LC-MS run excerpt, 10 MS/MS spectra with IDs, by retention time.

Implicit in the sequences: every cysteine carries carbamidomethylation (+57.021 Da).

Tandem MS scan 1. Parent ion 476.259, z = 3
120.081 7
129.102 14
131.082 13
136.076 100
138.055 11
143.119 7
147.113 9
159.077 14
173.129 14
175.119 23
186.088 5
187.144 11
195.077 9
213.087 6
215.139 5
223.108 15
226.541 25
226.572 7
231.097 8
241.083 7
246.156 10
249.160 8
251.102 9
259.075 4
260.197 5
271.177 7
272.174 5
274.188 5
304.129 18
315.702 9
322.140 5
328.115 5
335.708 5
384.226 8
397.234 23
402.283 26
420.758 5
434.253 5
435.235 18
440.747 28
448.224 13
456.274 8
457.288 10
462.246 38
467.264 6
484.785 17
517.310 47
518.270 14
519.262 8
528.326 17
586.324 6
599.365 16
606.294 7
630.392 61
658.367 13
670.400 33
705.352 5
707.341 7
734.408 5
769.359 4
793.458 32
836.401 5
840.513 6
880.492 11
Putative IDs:
1) EESLGAGIAAAGKPR | 99%
Formula: C60H103N19O21
Cleavages seen: 9 of 14
Ions assigned:
120.081 7 ?
129.102 14 ?
131.082 13 ?
136.076 100 ?
138.055 11 ?
143.119 7 ?
147.113 9 ?
159.077 14 ?
173.129 14 ?
175.119 23 y1
186.088 5 ?
187.144 11 ?
195.077 9 ?
213.087 6 ?
215.139 5 ?
223.108 15 ?
226.541 25 ?
226.572 7 ?
231.097 8 a2
241.083 7 b2-H2O
246.156 10 ?
249.160 8 ?
251.102 9 ?
259.075 4 ?
260.197 5 ?
271.177 7 ?
272.174 5 y2
274.188 5 ?
304.129 18 ?
315.702 9 ?
322.140 5 ?
328.115 5 b3-H2O
335.708 5 y7++
384.226 8 ?
397.234 23 ?
402.283 26 ?
420.758 5 y9++
434.253 5 ?
435.235 18 ?
440.747 28 ?
448.224 13 ?
456.274 8 y10++
457.288 10 y4
462.246 38 ?
467.264 6 ?
484.785 17 y11++
517.310 47 ?
518.270 14 ?
519.262 8 ?
528.326 17 y5
586.324 6 ?
599.365 16 y6
606.294 7 ?
630.392 61 ?
658.367 13 ?
670.400 33 y7
705.352 5 ?
707.341 7 ?
734.408 5 ?
769.359 4 ?
793.458 32 ?
836.401 5 ?
840.513 6 y9
880.492 11 ?

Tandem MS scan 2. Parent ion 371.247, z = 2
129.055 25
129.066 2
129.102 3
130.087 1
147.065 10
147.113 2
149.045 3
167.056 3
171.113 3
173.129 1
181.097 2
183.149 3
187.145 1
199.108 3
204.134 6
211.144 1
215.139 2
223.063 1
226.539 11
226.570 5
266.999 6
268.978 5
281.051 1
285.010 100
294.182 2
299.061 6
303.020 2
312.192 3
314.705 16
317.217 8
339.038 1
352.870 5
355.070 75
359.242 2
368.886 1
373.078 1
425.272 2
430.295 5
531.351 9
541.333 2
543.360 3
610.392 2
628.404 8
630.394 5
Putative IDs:
1) LPTILGK | 98%
Formula: C35H64N8O9
Cleavages seen: 6 of 6
Ions assigned:
129.055 25 ?
129.066 2 ?
129.102 3 y1-H2O
130.087 1 y1-NH3
147.065 10 ?
147.113 2 y1
149.045 3 ?
167.056 3 ?
171.113 3 ?
173.129 1 ?
181.097 2 ?
183.149 3 a2
187.145 1 ?
199.108 3 ?
204.134 6 y2
211.144 1 b2
215.139 2 ?
223.063 1 ?
226.539 11 ?
226.570 5 ?
266.999 6 ?
268.978 5 ?
281.051 1 ?
285.010 100 ?
294.182 2 b3-H2O
299.061 6 ?
303.020 2 ?
312.192 3 b3
314.705 16 y6++
317.217 8 y3
339.038 1 ?
352.870 5 ?
355.070 75 ?
359.242 2 ?
368.886 1 ?
373.078 1 ?
425.272 2 b4
430.295 5 y4
531.351 9 y5
541.333 2 ?
543.360 3 ?
610.392 2 y6-H2O
628.404 8 y6
630.394 5 ?

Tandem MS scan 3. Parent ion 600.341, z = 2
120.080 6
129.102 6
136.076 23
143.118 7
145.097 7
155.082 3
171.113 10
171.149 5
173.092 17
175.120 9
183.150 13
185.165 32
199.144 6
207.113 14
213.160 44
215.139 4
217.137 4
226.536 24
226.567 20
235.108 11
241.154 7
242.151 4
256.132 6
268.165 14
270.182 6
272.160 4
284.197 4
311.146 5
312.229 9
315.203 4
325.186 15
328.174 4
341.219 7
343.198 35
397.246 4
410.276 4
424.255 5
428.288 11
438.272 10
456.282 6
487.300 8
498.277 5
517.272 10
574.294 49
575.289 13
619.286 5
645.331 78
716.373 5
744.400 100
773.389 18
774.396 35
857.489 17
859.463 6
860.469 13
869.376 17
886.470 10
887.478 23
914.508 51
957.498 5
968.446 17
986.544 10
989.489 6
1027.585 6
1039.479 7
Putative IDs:
1) ATIGIVAGGGRID | 99%
Formula: C51H90N16O17
Cleavages seen: 7 of 12
Ions assigned:
120.080 6 ?
129.102 6 ?
136.076 23 ?
143.118 7 int(IG-CO)
145.097 7 a2
155.082 3 b2-H2O
171.113 10 int(IG)
171.149 5 ?
173.092 17 b2
175.120 9 ?
183.150 13 ?
185.165 32 int(IV-CO)
199.144 6 ?
207.113 14 ?
213.160 44 int(IV)
215.139 4 int(TI)
217.137 4 ?
226.536 24 ?
226.567 20 ?
235.108 11 ?
241.154 7 ?
242.151 4 ?
256.132 6 ?
268.165 14 b3-H2O
270.182 6 int(GIV)
272.160 4 int(TIG)
284.197 4 int(IGI)
311.146 5 ?
312.229 9 ?
315.203 4 a4
325.186 15 b4-H2O
328.174 4 int(GGGR)
341.219 7 int(GIVA)
343.198 35 b4
397.246 4 ?
410.276 4 ?
424.255 5 ?
428.288 11 a5
438.272 10 b5-H2O
456.282 6 b5
487.300 8 ?
498.277 5 ?
517.272 10 y5
574.294 49 y6
575.289 13 ?
619.286 5 ?
645.331 78 y7
716.373 5 ?
744.400 100 y8
773.389 18 ?
774.396 35 ?
857.489 17 y9
859.463 6 ?
860.469 13 ?
869.376 17 ?
886.470 10 ?
887.478 23 ?
914.508 51 y10
957.498 5 ?
968.446 17 ?
986.544 10 ?
989.489 6 ?
1027.585 6 y11
1039.479 7 ?

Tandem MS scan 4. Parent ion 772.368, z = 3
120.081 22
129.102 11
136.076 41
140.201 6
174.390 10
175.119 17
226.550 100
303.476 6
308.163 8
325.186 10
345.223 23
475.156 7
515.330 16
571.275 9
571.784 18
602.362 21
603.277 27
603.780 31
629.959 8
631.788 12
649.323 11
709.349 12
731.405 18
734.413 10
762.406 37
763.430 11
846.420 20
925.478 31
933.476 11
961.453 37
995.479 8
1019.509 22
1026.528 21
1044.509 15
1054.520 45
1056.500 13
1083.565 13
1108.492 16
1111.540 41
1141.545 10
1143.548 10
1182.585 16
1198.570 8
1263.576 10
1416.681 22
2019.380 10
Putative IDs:
1) YRVETLYEGPMDDESAIGIR as its M+1 isotope | 85%
Formula: C100H156N26O35S
Cleavages seen: 7 of 19
Ions assigned:
120.081 22 ?
129.102 11 ?
136.076 41 immonium Y
140.201 6 ?
174.390 10 ?
175.119 17 y1
226.550 100 ?
303.476 6 ?
308.163 8 ?
325.186 10 ?
345.223 23 y3
475.156 7 ?
515.330 16 ?
571.275 9 ?
571.784 18 ?
602.362 21 ?
603.277 27 ?
603.780 31 ?
629.959 8 ?
631.788 12 ?
649.323 11 b5
709.349 12 ?
731.405 18 ?
734.413 10 ?
762.406 37 b6
763.430 11 ?
846.420 20 ?
925.478 31 b7
933.476 11 ?
961.453 37 ?
995.479 8 ?
1019.509 22 ?
1026.528 21 a8
1044.509 15 ?
1054.520 45 b8
1056.500 13 ?
1083.565 13 ?
1108.492 16 ?
1111.540 41 b9
1141.545 10 ?
1143.548 10 ?
1182.585 16 ?
1198.570 8 ?
1263.576 10 ?
1416.681 22 ?
2019.380 10 ?

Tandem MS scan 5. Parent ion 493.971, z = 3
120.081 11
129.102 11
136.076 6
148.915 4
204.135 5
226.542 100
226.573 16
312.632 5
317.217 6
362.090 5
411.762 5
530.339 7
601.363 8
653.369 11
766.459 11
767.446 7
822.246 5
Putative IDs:
1) ASLRPGALLAVNLGK | 90%
Formula: C66H118N20O18
Cleavages seen: 6 of 14
Ions assigned:
120.081 11 ?
129.102 11 y1-H2O
136.076 6 ?
148.915 4 ?
204.135 5 y2
226.542 100 ?
226.573 16 ?
312.632 5 ?
317.217 6 y3
362.090 5 ?
411.762 5 ?
530.339 7 y5
601.363 8 y6
653.369 11 b7
766.459 11 b8
767.446 7 ?
822.246 5 ?

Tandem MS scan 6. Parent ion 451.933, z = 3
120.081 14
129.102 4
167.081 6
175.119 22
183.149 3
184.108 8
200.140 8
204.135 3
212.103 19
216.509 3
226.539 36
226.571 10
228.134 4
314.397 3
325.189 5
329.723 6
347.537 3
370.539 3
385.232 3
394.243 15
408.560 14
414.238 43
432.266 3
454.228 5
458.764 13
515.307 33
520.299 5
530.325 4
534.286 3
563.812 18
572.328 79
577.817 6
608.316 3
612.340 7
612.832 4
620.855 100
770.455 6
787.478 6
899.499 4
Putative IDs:
1) IPNLEELITRR | 99%
Formula: C59H104N18O18
Cleavages seen: 8 of 10
Ions assigned:
120.081 14 ?
129.102 4 ?
167.081 6 ?
175.119 22 y1
183.149 3 a2
184.108 8 int(PN-CO)
200.140 8 int(NL-CO)
204.135 3 ?
212.103 19 int(PN)
216.509 3 ?
226.539 36 ?
226.571 10 ?
228.134 4 int(NL)
314.397 3 ?
325.189 5 b3
329.723 6 y5++
347.537 3 ?
370.539 3 ?
385.232 3 ?
394.243 15 y6++
408.560 14 ?
414.238 43 y10+++
432.266 3 y3
454.228 5 int(PNLE)
458.764 13 y7++
515.307 33 y8++
520.299 5 ?
530.325 4 ?
534.286 3 ?
563.812 18 y9-NH3++
572.328 79 y9++
577.817 6 ?
608.316 3 ?
612.340 7 y10-NH3++
612.832 4 ?
620.855 100 y10++
770.455 6 y6-NH3
787.478 6 y6
899.499 4 y7-NH3

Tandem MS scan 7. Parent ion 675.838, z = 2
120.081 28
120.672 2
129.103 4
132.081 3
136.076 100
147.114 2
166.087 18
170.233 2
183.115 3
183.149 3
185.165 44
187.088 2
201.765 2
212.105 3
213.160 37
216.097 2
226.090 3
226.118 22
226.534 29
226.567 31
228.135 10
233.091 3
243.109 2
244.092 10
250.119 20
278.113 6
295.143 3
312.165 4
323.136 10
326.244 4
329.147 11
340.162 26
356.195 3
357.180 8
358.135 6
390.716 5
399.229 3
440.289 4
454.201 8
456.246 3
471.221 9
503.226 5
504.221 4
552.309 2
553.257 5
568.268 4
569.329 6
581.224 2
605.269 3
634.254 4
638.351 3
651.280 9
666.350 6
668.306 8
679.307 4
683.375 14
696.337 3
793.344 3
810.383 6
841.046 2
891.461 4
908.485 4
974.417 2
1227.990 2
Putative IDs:
1) LVLNENPQNYF | 99%
Formula: C62H91N15O19
Cleavages seen: 8 of 10
Ions assigned:
120.081 28 immonium F
120.672 2 ?
129.103 4 ?
132.081 3 ?
136.076 100 immonium Y
147.114 2 ?
166.087 18 y1
170.233 2 ?
183.115 3 ?
183.149 3 ?
185.165 44 a2
187.088 2 ?
201.765 2 ?
212.105 3 int(NP)
213.160 37 b2
216.097 2 int(NE-CO)
226.090 3 ?
226.118 22 int(PQ)
226.534 29 ?
226.567 31 ?
228.135 10 int(LN)
233.091 3 ?
243.109 2 int(QN)
244.092 10 int(NE)
250.119 20 int(NY-CO)
278.113 6 int(NY)
295.143 3 ?
312.165 4 ?
323.136 10 ?
326.244 4 b3
329.147 11 y2
340.162 26 int(NPQ)
356.195 3 ?
357.180 8 int(LNE)
358.135 6 int(NEN)
390.716 5 ?
399.229 3 ?
440.289 4 b4
454.201 8 ?
456.246 3 int(VLNE)
471.221 9 int(LNEN)
503.226 5 int(PQNY)
504.221 4 ?
552.309 2 b5-NH3
553.257 5 ?
568.268 4 ?
569.329 6 b5
581.224 2 ?
605.269 3 ?
634.254 4 ?
638.351 3 ?
651.280 9 y5-NH3
666.350 6 b6-NH3
668.306 8 y5
679.307 4 ?
683.375 14 b6
696.337 3 ?
793.344 3 ?
810.383 6 ?
841.046 2 ?
891.461 4 b8-NH3
908.485 4 b8
974.417 2 ?
1227.990 2 ?

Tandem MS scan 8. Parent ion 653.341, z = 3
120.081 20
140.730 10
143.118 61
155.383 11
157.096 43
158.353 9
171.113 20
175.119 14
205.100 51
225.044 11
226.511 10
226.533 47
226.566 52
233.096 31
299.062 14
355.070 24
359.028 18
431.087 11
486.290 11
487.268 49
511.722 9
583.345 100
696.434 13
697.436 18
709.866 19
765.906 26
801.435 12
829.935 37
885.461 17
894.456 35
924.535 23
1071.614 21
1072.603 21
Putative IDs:
1) GIQ[Deamidated]GALDTIDGFLNPNRR | 85%
Formula: C84H136N26O28
Cleavages seen: 5 of 17
Ions assigned:
120.081 20 immonium F
140.730 10 ?
143.118 61 a2
155.383 11 ?
157.096 43 ?
158.353 9 ?
171.113 20 b2
175.119 14 y1
205.100 51 ?
225.044 11 ?
226.511 10 ?
226.533 47 ?
226.566 52 ?
233.096 31 ?
299.062 14 ?
355.070 24 ?
359.028 18 ?
431.087 11 ?
486.290 11 ?
487.268 49 y8++
511.722 9 ?
583.345 100 ?
696.434 13 ?
697.436 18 ?
709.866 19 ?
765.906 26 y13++
801.435 12 ?
829.935 37 y15++
885.461 17 ?
894.456 35 y16++
924.535 23 ?
1071.614 21 ?
1072.603 21 ?

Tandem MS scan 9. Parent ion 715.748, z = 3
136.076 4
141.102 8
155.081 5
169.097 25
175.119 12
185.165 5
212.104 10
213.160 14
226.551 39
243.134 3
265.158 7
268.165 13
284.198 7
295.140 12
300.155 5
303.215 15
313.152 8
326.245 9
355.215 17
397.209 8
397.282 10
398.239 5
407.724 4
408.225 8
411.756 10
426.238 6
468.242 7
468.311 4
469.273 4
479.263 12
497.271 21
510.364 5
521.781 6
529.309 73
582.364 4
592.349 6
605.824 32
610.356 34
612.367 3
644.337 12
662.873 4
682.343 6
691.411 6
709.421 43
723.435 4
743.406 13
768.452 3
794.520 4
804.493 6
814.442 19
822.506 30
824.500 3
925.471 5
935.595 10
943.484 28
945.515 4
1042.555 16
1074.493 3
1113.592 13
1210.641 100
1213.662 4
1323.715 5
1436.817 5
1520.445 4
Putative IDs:
1) NPTIAILVAIMMLAFVRNR as its M+2 isotope | 98%
Formula: C97H167N27O23S2
Cleavages seen: 9 of 18
Ions assigned:
136.076 4 ?
141.102 8 ?
155.081 5 ?
169.097 25 ?
175.119 12 y1
185.165 5 ?
212.104 10 b2
213.160 14 ?
226.551 39 ?
243.134 3 ?
265.158 7 ?
268.165 13 ?
284.198 7 int(LVA)
295.140 12 b3-H2O
300.155 5 ?
303.215 15 ?
313.152 8 b3
326.245 9 int(ILV)
355.215 17 ?
397.209 8 ?
397.282 10 int(AILV)
398.239 5 a4
407.724 4 ?
408.225 8 b4-H2O
411.756 10 ?
426.238 6 b4
468.242 7 ?
468.311 4 ?
469.273 4 ?
479.263 12 b5-H2O
497.271 21 b5
510.364 5 ?
521.781 6 ?
529.309 73 ?
582.364 4 a6
592.349 6 b6-H2O
605.824 32 ?
610.356 34 b6
612.367 3 ?
644.337 12 ?
662.873 4 ?
682.343 6 ?
691.411 6 y5
709.421 43 ?
723.435 4 b7
743.406 13 ?
768.452 3 ?
794.520 4 ?
804.493 6 b8-H2O
814.442 19 ?
822.506 30 b8
824.500 3 ?
925.471 5 ?
935.595 10 ?
943.484 28 ?
945.515 4 ?
1042.555 16 ?
1074.493 3 ?
1113.592 13 ?
1210.641 100 ?
1213.662 4 ?
1323.715 5 ?
1436.817 5 ?
1520.445 4 ?

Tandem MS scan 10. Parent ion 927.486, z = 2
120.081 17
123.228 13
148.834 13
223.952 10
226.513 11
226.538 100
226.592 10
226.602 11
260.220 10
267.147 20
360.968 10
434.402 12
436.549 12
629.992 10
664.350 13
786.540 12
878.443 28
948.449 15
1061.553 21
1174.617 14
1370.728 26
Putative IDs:
1) FFSTPVIILNSIDACR as its M+1 isotope | 90%
Formula: C84H133N21O24S
Cleavages seen: 4 of 15
Ions assigned:
120.081 17 immonium F
123.228 13 ?
148.834 13 ?
223.952 10 ?
226.513 11 ?
226.538 100 ?
226.592 10 ?
226.602 11 ?
260.220 10 ?
267.147 20 a2
360.968 10 ?
434.402 12 ?
436.549 12 ?
629.992 10 ?
664.350 13 ?
786.540 12 ?
878.443 28 ?
948.449 15 y8
1061.553 21 y9
1174.617 14 y10
1370.728 26 y12

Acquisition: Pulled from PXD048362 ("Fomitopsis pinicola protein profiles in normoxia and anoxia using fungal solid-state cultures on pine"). Source organism: Fomitopsis pinicola. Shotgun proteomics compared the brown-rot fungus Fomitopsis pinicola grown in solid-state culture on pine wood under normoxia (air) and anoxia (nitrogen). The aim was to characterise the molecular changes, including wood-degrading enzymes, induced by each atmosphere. Protease: trypsin. Spectra from Orbitrap Exploris 480.